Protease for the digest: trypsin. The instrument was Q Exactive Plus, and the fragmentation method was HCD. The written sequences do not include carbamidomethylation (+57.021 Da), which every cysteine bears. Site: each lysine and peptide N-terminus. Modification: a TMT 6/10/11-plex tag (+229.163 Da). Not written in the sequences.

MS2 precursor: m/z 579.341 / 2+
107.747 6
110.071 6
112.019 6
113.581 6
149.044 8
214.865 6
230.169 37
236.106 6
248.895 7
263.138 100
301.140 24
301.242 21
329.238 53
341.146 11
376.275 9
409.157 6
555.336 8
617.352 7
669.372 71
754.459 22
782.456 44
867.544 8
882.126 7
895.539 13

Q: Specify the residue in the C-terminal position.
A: F, that is, phenylalanine.

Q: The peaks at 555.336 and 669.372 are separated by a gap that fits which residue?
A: The match is asparagine (N): gap 114.036, residue mass 114.043.

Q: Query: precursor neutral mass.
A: It is 1156.667 Da, since (m/z − 1.00728) × 2 gives that value.

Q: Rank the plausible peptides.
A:
1. VPENLLPF (0.98)

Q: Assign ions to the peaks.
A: {"263.138": "y2+", "669.372": "b4+", "329.238": "b1+", "782.456": "b5+", "230.169": "tag ion", "754.459": "a5+", "301.242": "a1+", "895.539": "b6+", "341.146": "int. PEN", "555.336": "b3+", "867.544": "a6+"}

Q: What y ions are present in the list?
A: y2.

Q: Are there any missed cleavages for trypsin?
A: Count: 0.